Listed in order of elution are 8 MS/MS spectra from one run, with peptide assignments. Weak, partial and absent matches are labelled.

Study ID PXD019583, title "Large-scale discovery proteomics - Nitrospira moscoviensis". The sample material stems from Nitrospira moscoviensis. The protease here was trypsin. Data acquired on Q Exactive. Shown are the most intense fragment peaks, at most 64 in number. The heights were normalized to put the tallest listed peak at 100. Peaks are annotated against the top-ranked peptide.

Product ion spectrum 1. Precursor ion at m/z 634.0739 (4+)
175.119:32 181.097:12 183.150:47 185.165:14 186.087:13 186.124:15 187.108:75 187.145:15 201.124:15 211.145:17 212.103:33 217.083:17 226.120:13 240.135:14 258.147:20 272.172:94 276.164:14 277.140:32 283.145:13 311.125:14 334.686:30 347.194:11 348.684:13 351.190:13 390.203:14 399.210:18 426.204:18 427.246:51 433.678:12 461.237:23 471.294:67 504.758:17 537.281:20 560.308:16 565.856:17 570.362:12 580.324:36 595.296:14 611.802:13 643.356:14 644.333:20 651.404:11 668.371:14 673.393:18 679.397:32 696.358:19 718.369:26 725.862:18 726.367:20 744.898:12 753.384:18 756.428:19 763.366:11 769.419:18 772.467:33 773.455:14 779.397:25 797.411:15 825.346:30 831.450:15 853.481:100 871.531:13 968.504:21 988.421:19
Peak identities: 347.194 = y3+ +AEK; 461.237 = y4+ +N; 560.308 = y5+ +V; 673.393 = y6+ +I; 772.467 = y7+ +V; 871.531 = y8+ +V; 351.190 = b2+ +H[+57.0215]R; 696.358 = b5+ +PTF; 348.684 = b5++; 797.411 = b6+ +T; 399.210 = b6++; 504.758 = b8++ +PN; 611.802 = b10++ +VD; 753.384 = b20+++; 258.147 = y2-H2O+; 779.397 = b6-H2O+; 390.203 = b6-H2O++; 668.371 = a5+; 769.419 = a6+; 426.204 = internal PNVD
Putative IDs:
1) H[+57.0215]RPTFTPNVDMGDHVVIVNAEK, probability 50%
2) [+57.0215]-HRPTFTPNVDMGDHVVIVNAEK, probability 20%
The peaks do not settle the modification site.
Precursor neutral mass: 2532.266 Da

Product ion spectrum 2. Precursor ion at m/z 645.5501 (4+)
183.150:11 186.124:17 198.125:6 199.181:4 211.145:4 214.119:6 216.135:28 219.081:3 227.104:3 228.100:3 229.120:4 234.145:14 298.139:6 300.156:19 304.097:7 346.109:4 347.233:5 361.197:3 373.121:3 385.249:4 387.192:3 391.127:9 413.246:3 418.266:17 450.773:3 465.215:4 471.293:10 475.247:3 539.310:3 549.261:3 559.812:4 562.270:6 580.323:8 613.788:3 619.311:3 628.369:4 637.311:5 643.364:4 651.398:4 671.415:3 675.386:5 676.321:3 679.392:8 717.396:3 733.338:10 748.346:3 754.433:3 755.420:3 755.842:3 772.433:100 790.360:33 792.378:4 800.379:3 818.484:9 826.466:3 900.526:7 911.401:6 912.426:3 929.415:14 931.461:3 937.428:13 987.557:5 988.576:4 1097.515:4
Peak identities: 361.197 = y2+ +WR; 475.247 = y3+ +N; 562.270 = y4+ +S; 676.321 = y5+ +N; 733.338 = y6+ +G; 790.360 = y7+ +G; 937.428 = y8+ +F; 637.311 = b5+; 800.379 = b6+ +Y; 929.415 = b7+ +E; 465.215 = b7++; 1097.515 = b9+ +PA; 549.261 = b9++; 613.788 = b10++ +E; 619.311 = b5-H2O+; 911.401 = b7-H2O+; 755.842 = b14-H2O++
Putative IDs:
1) EHRVDYEPAESGTGLFGGNSNWR via the M+1 peak, probability 99%
Elemental formula: C111H160N34O38 | Theoretical neutral mass: 2577.1633 Da | Precursor neutral mass: 2578.171 Da (M+1 peak)

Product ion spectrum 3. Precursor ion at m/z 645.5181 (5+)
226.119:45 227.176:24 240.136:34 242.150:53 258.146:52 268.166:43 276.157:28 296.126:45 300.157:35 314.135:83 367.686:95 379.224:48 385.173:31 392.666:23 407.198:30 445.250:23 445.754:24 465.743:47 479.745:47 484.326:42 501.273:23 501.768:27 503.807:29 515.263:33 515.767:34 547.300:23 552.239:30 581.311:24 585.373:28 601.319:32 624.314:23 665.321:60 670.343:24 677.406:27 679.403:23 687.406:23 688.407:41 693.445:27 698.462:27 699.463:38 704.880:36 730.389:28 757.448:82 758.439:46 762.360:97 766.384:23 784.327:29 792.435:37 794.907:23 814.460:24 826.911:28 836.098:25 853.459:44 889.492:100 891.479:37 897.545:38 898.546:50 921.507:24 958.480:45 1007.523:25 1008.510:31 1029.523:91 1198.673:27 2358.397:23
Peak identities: 276.157 = y2+ +EK; 552.239 = y4+ +EM[+15.9949]; 665.321 = y5+ +L; 762.360 = b6+; 958.480 = b8+ +PV; 479.745 = b8++; 1029.523 = b9+ +A; 515.263 = b9++; 258.146 = y2-H2O+; 601.319 = y5-CH4SO+; 515.767 = b9++ iso1
Putative IDs:
1) HKEGYFPVAPTDTQQDIRTEMILEM[+15.9949]EK via the M+1 peak, probability 55%
Precursor neutral mass: 3222.554 Da (M+1 peak)

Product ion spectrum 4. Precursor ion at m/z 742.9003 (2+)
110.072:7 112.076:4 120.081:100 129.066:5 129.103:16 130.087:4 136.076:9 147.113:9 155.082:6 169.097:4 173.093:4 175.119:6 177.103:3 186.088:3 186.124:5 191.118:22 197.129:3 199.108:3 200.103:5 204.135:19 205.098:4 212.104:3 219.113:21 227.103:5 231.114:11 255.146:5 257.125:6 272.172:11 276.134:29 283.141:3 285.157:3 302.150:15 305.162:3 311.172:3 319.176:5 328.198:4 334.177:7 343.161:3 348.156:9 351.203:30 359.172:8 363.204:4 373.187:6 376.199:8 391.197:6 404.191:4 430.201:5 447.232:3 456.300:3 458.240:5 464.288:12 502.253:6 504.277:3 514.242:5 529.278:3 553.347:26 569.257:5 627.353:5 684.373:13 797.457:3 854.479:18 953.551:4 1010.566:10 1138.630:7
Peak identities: 147.113 = y1+ +K; 204.135 = y2+ +G; 351.203 = y3+ +F; 464.288 = y4+ +I; 627.353 = y5+ +Y; 684.373 = y6+ +G; 797.457 = y7+ +I; 854.479 = y8+ +G; 953.551 = y9+ +V; 1010.566 = y10+ +G; 1138.630 = y12+ +GA; 129.066 = b2+ +AG; 276.134 = b3+ +F; 404.191 = b5+ +AG; 129.103 = y1-H2O+; 130.087 = y1-NH3+; 186.124 = y2-H2O+; 334.177 = y3-NH3+; 514.242 = b7-H2O+; 376.199 = a5+; 177.103 = internal GF-CO; 186.088 = internal GAG; 191.118 = internal FA-CO; 200.103 = internal AGA; 205.098 = internal GF; 219.113 = internal FA; 257.125 = internal AGAG; 285.157 = internal GAGV; 391.197 = internal GIGY; 120.081 = imm(F); 136.076 = imm(Y)
Putative IDs:
1) AGFAGAGVGIGYIFGK, probability 99%
Elemental formula: C71H105N17O18 | Theoretical neutral mass: 1483.7823 Da | Precursor neutral mass: 1483.786 Da

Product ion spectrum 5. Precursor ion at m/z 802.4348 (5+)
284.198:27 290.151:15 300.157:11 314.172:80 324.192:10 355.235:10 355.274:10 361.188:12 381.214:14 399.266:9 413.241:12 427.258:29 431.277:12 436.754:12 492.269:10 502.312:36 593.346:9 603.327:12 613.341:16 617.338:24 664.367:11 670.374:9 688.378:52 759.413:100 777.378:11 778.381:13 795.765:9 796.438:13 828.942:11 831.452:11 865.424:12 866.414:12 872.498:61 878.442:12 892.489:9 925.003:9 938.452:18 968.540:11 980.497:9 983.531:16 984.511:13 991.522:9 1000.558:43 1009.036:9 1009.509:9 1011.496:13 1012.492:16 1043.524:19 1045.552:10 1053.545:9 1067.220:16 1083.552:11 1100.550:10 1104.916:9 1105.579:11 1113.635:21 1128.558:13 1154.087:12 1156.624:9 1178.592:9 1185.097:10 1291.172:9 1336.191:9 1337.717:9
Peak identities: 431.277 = y3+ +QRK; 502.312 = y4+ +A; 617.338 = y5+ +D; 688.378 = y6+ +A; 759.413 = y7+ +A; 872.498 = y8+ +L; 436.754 = y8++; 1000.558 = y9+ +Q; 1113.635 = y10+ +L; 1009.036 = y18++; 1336.191 = y24++; 314.172 = b3+ +ALE; 427.258 = b4+ +L; 1291.172 = b25++; 670.374 = y6-H2O+; 983.531 = y9-NH3+; 492.269 = y9-NH3++; 284.198 = internal GLL; 355.235 = internal LLQ
Putative IDs:
1) ALELVGLLAGSSPKPADEIESM[+15.9949]KDLEALLQLAADAQRK via the M+1 peak, probability 90%
Elemental formula: C174H296N46O59S | Theoretical neutral mass: 4006.1296 Da | Precursor neutral mass: 4007.138 Da (M+1 peak)

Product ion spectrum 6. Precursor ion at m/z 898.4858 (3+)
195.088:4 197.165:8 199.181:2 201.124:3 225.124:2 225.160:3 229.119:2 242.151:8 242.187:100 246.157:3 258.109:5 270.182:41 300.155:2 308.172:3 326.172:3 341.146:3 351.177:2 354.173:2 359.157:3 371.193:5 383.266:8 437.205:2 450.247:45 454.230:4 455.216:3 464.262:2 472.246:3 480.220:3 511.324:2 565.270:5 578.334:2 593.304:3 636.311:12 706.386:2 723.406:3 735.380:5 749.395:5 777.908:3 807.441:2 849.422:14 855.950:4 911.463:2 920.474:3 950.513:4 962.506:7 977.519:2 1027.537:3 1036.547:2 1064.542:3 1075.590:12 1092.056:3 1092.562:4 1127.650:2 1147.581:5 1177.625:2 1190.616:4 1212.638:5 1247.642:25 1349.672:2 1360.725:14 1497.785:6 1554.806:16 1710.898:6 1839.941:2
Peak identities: 246.157 = y2+ +AR; 450.247 = y4+ +GF; 565.270 = y5+ +D; 636.311 = y6+ +A; 735.380 = y7+ +V; 849.422 = y8+ +N; 962.506 = y9+ +I; 1075.590 = y10+ +L; 1190.616 = y11+ +D; 1247.642 = y12+ +G; 1360.725 = y13+ +L; 1497.785 = y14+ +H; 749.395 = y14++; 1554.806 = y15+ +G; 777.908 = y15++; 1710.898 = y17+ +GV; 855.950 = y17++; 1839.941 = y18+ +E; 920.474 = y18++; 1027.537 = y20++ +TL; 1092.056 = y21++ +E; 1212.638 = y23++ +LQ; 270.182 = b2+ +[+57.0215]-VI; 383.266 = b3+ +L; 511.324 = b4+ +Q; 911.463 = y18-H2O++; 1147.581 = y22-NH3++; 723.406 = b6-H2O+; 242.187 = a2+; 195.088 = internal GH; 201.124 = internal DL-CO; 229.119 = internal DL; 242.151 = internal LQ; 258.109 = internal QE; 300.155 = internal LEG; 308.172 = internal GHL; 341.146 = internal QET-H2O; 351.177 = internal GVGH; 359.157 = internal QET; 371.193 = internal LQE; 1092.562 = y21++ iso1
Putative IDs:
1) [+57.0215]-VILQETLEGVGHLGDLINVADGFAR, probability 65%
Precursor neutral mass: 2692.436 Da

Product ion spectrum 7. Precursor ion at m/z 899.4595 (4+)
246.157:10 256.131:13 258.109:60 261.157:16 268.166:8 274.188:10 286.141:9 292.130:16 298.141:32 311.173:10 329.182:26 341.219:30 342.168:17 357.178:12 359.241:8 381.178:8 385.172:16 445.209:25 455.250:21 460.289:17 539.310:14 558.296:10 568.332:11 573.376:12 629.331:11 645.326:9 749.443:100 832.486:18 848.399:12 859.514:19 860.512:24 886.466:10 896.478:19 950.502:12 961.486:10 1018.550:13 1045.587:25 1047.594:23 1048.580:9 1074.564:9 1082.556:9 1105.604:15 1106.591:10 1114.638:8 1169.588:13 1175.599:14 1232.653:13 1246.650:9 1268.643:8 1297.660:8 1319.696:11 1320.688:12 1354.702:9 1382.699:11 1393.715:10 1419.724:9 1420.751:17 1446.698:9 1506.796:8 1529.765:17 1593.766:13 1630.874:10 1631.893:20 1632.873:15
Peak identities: 539.310 = y4+; 749.443 = y6+ +PL; 896.478 = y7+ +M[+15.9949]; 1082.556 = y8+ +W; 1169.588 = y9+ +S; 1446.698 = y11+ +NY; 1593.766 = y12+ +F; 1175.599 = y18++; 258.109 = b3+ +AEG; 357.178 = b4+ +V; 1074.564 = b20++; 832.486 = y7-CH4SO+; 1382.699 = y11-CH4SO+; 1529.765 = y12-CH4SO+; 329.182 = a4+; 256.131 = internal SPA; 286.141 = internal EGV; 298.141 = internal PAE; 341.219 = internal LNL; 385.172 = internal SPAE; 445.209 = internal PAEF; 558.296 = internal PAEFL; 629.331 = internal PAEFLA
Putative IDs:
1) AEGVSPAEFLATATLWDKIFNYSWM[+15.9949]PLNLHR via the M+1 peak, probability 90%
Elemental formula: C167H245N41O46S | Theoretical neutral mass: 3592.7813 Da | Precursor neutral mass: 3593.809 Da (M+1 peak)

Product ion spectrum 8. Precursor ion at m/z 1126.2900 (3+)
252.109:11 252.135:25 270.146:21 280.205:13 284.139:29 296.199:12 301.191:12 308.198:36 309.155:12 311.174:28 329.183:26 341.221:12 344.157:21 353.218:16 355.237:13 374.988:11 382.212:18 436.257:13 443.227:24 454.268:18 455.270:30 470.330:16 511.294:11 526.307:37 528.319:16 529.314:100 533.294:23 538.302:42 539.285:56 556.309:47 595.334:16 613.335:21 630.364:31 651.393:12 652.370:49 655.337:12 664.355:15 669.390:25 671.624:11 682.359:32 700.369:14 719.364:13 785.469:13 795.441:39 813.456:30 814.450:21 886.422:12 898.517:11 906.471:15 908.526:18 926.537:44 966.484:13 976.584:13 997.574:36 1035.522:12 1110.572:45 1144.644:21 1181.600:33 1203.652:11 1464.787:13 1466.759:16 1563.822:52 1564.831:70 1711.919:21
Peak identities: 529.314 = y4+; 630.364 = y5+ +T; 906.471 = y7+ +FE; 1110.572 = y9+ +GF; 1181.600 = y10+ +A; 1466.759 = y13+ +ATI; 1563.822 = y14+ +P; 329.183 = b3+ +INT; 556.309 = b6+ +AGV; 669.390 = b7+ +I; 976.584 = b10+ +PPI; 613.335 = y5-NH3+; 1035.522 = y8-H2O+; 311.174 = b3-H2O+; 382.212 = b4-H2O+; 538.302 = b6-H2O+; 539.285 = b6-NH3+; 652.370 = b7-NH3+; 301.191 = a3+; 528.319 = a6+; 252.135 = internal PAT-H2O; 270.146 = internal PAT; 284.139 = internal PW; 308.198 = internal IPP; 341.221 = internal AGVI; 344.157 = internal NTAG; 454.268 = internal PATIA; 526.307 = internal PPIFA; 1564.831 = y14+ iso1
Putative IDs:
1) INTAGVIPPIFASSIIAFPATIAGFFETPWVK via the M+1 peak, probability 90%
Elemental formula: C165H247N35O41 | Theoretical neutral mass: 3374.8319 Da | Precursor neutral mass: 3375.848 Da (M+1 peak)